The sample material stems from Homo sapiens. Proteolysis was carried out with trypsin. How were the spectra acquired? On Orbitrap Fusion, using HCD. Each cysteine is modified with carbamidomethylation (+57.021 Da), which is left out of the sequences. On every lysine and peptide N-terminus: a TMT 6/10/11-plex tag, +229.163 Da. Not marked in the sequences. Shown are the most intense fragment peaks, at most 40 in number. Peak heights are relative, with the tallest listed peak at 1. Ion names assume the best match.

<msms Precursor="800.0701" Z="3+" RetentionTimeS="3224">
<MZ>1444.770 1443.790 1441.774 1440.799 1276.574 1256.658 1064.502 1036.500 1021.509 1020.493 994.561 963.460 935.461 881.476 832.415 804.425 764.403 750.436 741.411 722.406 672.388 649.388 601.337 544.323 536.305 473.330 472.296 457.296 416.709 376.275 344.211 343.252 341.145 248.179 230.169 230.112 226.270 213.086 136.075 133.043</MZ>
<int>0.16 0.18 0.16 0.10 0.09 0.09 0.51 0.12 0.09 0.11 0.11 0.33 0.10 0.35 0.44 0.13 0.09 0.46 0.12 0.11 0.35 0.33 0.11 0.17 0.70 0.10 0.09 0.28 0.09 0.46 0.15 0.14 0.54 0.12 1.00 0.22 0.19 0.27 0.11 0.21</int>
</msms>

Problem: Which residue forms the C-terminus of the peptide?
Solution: Lysine, K.

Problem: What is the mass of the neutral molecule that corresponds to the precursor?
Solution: In daltons, 2397.188, from (m/z − 1.00728) × 3.

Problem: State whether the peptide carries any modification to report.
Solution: No, none.

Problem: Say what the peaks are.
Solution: 376.275 y1 +K | 536.305 y2 +C | 649.388 y3 +L | 750.436 y4 +T | 881.476 y5 +M | 994.561 y6 +L | 344.211 b1 +N | 457.296 b2 +I | 544.323 b3 +S | 672.388 b4 +Q | 832.415 b5 +C | 963.460 b6 +M | 1064.502 b7 +T | 1276.574 b9 +PD | 804.425 a5 | 935.461 a6 | 213.086 internal PD | 341.145 internal PDQ | 133.043 immonium C(cam) | 230.169 cleaved tag

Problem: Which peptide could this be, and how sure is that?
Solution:
1) NISQCMTPDQLMTLCK | 99%

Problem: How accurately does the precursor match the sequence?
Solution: The theoretical m/z is 800.0716, which gives an error of -1.9 ppm.

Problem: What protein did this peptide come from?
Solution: HEAT repeat-containing protein 3 (HEATR3, Q7Z4Q2), residues 530 to 545.

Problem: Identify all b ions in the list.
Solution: b1, b2, b3, b4, b5, b6, b7 and b9.

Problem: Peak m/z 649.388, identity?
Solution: The signal at m/z 649.388 corresponds to y3, namely the last 3 residues (LCK), charge 1+.